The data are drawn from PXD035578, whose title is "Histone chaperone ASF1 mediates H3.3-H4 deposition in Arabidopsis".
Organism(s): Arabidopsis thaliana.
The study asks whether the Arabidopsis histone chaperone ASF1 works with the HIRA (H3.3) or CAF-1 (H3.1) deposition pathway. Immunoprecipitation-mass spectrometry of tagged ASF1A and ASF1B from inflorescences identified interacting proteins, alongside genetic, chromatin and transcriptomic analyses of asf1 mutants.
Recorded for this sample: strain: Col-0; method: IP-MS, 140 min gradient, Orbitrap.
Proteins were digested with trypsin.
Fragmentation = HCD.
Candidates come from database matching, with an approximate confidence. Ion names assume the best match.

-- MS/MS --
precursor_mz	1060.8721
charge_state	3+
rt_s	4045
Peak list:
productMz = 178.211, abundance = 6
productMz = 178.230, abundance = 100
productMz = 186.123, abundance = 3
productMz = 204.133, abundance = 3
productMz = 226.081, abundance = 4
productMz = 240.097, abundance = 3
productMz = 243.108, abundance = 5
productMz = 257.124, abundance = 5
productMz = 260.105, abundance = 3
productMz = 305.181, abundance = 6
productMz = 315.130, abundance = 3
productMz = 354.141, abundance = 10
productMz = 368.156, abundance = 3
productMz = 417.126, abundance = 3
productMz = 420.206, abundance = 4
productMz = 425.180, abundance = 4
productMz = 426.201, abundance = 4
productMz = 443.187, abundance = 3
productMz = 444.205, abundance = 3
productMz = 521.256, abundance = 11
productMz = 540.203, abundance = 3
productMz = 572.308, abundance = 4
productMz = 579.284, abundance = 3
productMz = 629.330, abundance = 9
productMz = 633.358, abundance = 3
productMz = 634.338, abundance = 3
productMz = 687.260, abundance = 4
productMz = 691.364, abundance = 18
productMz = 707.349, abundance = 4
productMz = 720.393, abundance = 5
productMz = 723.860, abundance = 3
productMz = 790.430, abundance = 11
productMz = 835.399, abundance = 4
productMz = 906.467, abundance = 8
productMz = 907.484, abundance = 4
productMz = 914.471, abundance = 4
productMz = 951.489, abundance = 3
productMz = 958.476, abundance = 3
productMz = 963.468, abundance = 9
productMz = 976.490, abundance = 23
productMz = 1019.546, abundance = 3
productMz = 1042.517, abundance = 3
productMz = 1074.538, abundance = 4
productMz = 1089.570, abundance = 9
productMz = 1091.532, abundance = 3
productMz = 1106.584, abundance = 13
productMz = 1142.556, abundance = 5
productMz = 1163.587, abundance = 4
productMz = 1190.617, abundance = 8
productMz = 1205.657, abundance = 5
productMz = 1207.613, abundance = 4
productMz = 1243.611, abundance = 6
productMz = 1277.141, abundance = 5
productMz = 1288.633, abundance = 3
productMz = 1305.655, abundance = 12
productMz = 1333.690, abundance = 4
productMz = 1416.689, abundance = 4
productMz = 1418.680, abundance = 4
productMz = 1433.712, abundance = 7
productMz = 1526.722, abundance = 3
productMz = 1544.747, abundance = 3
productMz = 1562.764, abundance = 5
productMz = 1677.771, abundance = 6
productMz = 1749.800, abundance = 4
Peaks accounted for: 633.358 -> y7; 720.393 -> y8; 906.467 -> y9; 1019.546 -> y10; 1106.584 -> y11; 1205.657 -> y12; 1333.690 -> y13; 444.205 -> b5; 629.330 -> b6; 951.489 -> b9; 1207.613 -> b11; 1089.570 -> y11-NH3; 914.471 -> y17-H2O++; 1042.517 -> y19-H2O++; 426.201 -> b5-H2O; 723.860 -> b13-NH3++
ID: TPSSAK[Carbamidomethyl]PPQQQQQQQQQVSLWSSASAAVK
Match confidence: 0.35
Other contenders: n/a